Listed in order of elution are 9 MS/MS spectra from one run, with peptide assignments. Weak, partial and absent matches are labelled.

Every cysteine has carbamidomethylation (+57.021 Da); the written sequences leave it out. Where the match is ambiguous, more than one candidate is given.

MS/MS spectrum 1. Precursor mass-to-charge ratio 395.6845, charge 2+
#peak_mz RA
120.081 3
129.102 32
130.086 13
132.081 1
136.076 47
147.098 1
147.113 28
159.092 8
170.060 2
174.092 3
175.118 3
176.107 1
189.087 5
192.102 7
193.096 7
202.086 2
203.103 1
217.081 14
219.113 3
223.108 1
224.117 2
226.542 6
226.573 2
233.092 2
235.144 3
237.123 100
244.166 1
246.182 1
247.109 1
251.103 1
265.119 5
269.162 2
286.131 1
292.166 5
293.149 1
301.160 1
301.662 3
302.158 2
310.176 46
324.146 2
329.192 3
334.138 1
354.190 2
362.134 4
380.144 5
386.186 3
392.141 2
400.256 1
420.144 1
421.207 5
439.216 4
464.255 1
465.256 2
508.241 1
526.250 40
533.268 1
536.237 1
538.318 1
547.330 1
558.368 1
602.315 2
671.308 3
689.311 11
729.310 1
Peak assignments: none
Proposed peptide: unidentified

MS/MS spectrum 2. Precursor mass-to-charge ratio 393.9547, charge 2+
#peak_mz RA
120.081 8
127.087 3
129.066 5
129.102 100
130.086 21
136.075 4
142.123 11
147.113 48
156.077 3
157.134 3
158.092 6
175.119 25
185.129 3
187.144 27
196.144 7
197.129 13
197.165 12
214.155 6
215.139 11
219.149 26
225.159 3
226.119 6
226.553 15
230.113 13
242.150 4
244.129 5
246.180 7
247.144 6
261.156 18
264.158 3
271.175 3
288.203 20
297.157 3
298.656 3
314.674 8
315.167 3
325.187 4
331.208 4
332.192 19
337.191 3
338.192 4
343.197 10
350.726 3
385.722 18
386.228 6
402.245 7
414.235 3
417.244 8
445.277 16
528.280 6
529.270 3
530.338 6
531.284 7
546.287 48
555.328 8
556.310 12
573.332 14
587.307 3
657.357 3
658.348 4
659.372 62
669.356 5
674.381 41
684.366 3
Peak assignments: none
Proposed peptide: no peptide assigned

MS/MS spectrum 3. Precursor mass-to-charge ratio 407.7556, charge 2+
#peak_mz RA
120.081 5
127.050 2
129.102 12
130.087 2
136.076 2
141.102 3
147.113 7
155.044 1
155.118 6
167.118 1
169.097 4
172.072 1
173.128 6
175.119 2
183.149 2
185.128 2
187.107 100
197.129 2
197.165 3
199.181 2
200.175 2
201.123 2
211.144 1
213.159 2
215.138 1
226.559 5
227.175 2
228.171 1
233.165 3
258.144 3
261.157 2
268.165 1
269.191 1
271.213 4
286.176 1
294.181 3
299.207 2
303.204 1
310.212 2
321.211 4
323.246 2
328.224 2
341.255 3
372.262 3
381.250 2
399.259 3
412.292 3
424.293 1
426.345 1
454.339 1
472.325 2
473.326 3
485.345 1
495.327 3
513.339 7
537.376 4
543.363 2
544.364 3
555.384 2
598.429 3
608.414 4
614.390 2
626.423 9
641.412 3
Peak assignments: {"147.113": "y1 +K", "303.204": "y3 +VG", "513.339": "y5 +PI", "614.390": "y6 +T", "201.123": "b2 +SI", "129.102": "y1-H2O", "130.087": "y1-NH3", "187.107": "y2-NH3", "286.176": "y3-NH3", "399.259": "y4-NH3", "173.128": "a2", "183.149": "internal-PI-CO", "197.129": "internal-IT-H2O", "211.144": "internal-PI", "213.159": "internal-IV", "215.138": "internal-IT", "310.212": "internal-PIV"}
Proposed peptide: SITPIVGK (0.40); or another sequence or form (0.60)

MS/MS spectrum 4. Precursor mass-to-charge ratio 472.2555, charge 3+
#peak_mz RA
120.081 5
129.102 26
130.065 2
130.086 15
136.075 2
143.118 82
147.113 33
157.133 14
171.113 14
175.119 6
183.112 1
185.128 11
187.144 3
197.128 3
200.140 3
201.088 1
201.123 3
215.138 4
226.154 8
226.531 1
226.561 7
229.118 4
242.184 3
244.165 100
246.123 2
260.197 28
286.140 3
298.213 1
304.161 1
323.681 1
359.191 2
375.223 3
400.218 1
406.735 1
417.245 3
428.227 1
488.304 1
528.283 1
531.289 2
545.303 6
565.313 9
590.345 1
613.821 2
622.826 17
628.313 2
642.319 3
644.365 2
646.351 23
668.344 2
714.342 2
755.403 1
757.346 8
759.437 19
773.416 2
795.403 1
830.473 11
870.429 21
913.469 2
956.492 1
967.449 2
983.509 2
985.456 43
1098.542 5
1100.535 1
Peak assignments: {"147.113": "y1 +K", "260.197": "y2 +I", "375.223": "y3 +D", "488.304": "y4 +I", "565.313": "y10 2+", "622.826": "y11 2+ +D", "171.113": "b2 +GL", "286.140": "b3 +D", "129.102": "y1-H2O", "130.086": "y1-NH3", "242.184": "y2-H2O", "613.821": "y11-H2O 2+", "143.118": "a2", "428.227": "internal-DGVR"}
Proposed peptide: GLDGVREAEIDIK (0.90)
Error: -1.2 ppm
Likely co-fragmented peptide: LAITQLER (2+), giving y1 175.119, b2 185.128, b3 298.213, y2 304.161, y3 417.245, y4 545.303, y5 646.351, y6 759.437, y7 830.473

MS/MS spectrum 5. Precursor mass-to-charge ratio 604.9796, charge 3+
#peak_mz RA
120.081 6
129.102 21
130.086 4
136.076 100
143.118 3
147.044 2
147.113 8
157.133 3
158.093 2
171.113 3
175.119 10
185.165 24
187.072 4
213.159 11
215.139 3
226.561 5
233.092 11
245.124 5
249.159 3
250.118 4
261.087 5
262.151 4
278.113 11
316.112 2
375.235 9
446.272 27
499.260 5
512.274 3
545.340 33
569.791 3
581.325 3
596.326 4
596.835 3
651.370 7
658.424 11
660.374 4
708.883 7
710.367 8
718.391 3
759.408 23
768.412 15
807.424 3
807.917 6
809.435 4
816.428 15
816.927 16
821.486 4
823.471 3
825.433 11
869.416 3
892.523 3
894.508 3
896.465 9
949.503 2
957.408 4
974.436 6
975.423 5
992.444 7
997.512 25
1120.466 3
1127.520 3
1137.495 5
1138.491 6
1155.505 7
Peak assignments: none
Proposed peptide: unidentified

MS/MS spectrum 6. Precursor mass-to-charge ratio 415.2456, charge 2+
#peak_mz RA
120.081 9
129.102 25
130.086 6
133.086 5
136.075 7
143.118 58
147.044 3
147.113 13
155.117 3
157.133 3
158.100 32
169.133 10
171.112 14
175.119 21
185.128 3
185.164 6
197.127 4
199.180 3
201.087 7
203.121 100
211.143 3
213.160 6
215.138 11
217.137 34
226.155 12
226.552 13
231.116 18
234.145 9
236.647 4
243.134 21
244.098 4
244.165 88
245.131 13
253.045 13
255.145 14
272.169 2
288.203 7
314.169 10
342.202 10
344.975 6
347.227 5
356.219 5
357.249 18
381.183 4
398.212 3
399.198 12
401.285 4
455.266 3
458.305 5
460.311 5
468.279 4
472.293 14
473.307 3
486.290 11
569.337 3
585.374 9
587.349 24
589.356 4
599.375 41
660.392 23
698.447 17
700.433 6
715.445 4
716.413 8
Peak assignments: {"147.113": "y1 +K", "244.165": "y2 +P", "357.249": "y3 +L", "486.290": "y4 +E", "599.375": "y5 +I", "698.447": "y6 +V", "231.116": "b2 +MV", "129.102": "y1-H2O", "130.086": "y1-NH3", "226.155": "y2-H2O", "468.279": "y4-H2O", "203.121": "a2", "342.202": "internal-VIE", "356.219": "internal-IEL"}
Proposed peptide: MVIELPK (0.98)
Error: -1.5 ppm

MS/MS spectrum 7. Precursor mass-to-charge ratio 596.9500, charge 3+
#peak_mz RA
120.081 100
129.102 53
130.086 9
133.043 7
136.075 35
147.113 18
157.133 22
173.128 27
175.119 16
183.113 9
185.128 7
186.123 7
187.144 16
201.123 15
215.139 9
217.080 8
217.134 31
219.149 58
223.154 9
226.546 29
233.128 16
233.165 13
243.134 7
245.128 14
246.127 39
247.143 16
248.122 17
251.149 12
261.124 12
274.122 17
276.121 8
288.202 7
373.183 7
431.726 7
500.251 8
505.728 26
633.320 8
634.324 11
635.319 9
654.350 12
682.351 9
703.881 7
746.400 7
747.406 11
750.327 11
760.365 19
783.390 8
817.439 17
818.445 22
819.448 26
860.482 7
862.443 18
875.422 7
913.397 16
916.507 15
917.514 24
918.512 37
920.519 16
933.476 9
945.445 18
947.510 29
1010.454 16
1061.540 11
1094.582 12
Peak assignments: none
Proposed peptide: not identified

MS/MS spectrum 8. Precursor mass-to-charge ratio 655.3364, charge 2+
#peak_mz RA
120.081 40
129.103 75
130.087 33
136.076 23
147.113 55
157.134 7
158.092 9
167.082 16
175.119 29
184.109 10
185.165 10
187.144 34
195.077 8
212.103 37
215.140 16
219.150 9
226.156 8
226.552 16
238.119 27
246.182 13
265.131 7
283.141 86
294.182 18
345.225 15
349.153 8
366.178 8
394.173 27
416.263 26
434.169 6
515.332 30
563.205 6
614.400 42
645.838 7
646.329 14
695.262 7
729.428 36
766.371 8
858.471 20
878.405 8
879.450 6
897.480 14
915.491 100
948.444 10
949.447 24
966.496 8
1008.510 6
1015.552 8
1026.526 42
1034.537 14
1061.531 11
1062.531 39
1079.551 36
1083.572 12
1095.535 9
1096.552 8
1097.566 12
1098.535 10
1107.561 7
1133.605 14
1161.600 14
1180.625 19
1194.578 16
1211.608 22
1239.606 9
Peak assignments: {"147.113": "y1 +K", "766.371": "y6", "879.450": "y7 +L", "966.496": "y8 +S", "1095.535": "y9 +E", "215.140": "b2 +TL", "129.103": "y1-H2O", "130.087": "y1-NH3", "187.144": "a2", "646.329": "parent-H2O 2+", "136.076": "Imm-Y"}
Proposed peptide: TLESLLNNDYK (0.50); or TIESLLNNDYK (0.25); or another sequence or form (0.25)
I/L variants: identical fragment masses.

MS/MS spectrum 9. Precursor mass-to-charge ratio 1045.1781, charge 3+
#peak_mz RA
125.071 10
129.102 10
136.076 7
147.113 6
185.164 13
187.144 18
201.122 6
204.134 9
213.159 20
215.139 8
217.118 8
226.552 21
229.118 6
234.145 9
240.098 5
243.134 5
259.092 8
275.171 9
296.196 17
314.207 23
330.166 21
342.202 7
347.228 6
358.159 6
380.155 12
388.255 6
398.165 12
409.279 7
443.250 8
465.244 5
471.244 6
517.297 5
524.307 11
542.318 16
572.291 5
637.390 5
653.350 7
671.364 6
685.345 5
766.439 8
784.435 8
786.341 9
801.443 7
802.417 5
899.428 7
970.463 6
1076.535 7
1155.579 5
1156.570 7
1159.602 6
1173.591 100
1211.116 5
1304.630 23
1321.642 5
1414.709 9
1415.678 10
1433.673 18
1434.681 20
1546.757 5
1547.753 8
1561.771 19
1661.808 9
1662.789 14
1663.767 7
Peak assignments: {"147.113": "y1 +K", "234.145": "y2 +S", "129.102": "y1-H2O", "217.118": "y2-NH3", "1076.535": "b20-H2O 2+", "136.076": "Imm-Y"}
Proposed peptide: VSGYSGYSEELKSILENAKNEISNATDSK (0.60); or another sequence or form (0.40)

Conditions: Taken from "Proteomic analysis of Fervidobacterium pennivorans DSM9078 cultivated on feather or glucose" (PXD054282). Biological source: Fervidobacterium pennivorans DSM 9078. Experimental condition: strain: DSM 9078; genome: CP003260. Protease: trypsin. Analysis was carried out on Orbitrap Exploris 480.